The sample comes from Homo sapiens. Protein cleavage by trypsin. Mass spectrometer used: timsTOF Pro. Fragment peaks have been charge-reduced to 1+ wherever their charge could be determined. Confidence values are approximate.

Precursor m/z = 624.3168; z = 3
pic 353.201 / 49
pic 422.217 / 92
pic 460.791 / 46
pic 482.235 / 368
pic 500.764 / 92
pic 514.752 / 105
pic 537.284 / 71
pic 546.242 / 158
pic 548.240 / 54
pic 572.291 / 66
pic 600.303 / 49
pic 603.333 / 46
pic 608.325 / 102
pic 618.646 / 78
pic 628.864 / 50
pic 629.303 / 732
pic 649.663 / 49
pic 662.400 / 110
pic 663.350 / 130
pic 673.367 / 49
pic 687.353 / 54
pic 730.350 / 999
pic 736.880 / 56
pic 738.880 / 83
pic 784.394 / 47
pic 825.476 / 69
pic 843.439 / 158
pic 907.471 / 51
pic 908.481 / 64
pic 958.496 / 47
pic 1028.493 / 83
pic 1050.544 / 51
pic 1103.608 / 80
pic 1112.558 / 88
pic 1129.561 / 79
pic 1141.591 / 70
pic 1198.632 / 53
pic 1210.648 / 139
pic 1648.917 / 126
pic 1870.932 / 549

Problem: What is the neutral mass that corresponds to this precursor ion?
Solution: By the relation M = (m/z − 1.00728) × 3, M is 1869.929 Da.

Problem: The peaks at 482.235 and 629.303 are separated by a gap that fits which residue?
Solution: The peaks are 147.068 apart, matching phenylalanine (F) with residue mass 147.068.

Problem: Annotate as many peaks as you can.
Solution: 482.235: y4 | 629.303: y5 +F | 730.350: y6 +T | 843.439: y7 +L | 422.217: y7^2+ | 663.350: y11^2+ | 1648.917: y14 +PLL | 546.242: b4 | 1028.493: b8 | 514.752: b8^2+ | 1141.591: b9 +L | 738.880: b12^2+ +TFS | 618.646: parent-NH3^3+ | 1870.932: parent

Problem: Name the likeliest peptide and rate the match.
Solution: C(+119.00)PLLKPWALTFSYGR
Match probability: 0.85
Lower-ranked matches: another sequence or form [0.15]

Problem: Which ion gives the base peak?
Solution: Identity of m/z 730.350: y6 - the last 6 residues (TFSYGR), charge 1+.